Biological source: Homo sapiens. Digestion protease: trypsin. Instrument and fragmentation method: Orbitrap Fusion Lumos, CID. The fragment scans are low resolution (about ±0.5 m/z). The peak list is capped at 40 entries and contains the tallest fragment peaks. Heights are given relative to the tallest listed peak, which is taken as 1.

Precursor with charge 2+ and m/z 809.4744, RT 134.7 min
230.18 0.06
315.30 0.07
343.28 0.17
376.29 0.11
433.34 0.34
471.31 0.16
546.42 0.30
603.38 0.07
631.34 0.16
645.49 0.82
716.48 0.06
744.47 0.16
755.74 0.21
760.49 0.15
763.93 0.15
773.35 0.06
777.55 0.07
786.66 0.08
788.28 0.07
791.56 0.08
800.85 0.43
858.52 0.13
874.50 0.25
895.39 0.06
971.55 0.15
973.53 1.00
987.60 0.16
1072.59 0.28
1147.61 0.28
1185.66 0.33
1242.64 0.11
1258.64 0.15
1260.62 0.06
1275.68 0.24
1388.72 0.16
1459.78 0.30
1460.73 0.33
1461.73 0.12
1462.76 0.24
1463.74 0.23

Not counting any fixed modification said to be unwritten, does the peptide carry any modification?
Yes. On the peptide: a TMT 6/10/11-plex tag on the N-terminus, carbamidomethylation on C3 and a TMT 6/10/11-plex tag on K10.

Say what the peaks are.
a1 = 315.30, b1 = 343.28, y1 = 376.29, y2 = 433.34, b2 = 471.31, y3 = 546.42, a3 = 603.38, b3 = 631.34, y4 = 645.49, a4 = 716.48, b4 = 744.47, y5 = 760.49, prec-H2O^2 = 800.85, b5 = 858.52, y6 = 874.50, b6 = 973.53, y7 = 987.60, b7 = 1072.59, y8 = 1147.61, b8 = 1185.66, b9 = 1242.64, y9-NH3 = 1258.64, y9 = 1275.68

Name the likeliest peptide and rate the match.
#1 [+229.1629]-LQC[+57.0215]LNDVLGK[+229.1629], 99%

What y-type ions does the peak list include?
y1, y2, y3, y4, y5, y6, y7, y8 and y9.

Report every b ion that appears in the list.
b1, b2, b3, b4, b5, b6, b7, b8 and b9.

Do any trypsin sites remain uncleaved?
Missed sites: 0.

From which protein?
ATPase family AAA domain-containing protein 5 (ATAD5, Q96QE3), residues 770 to 779.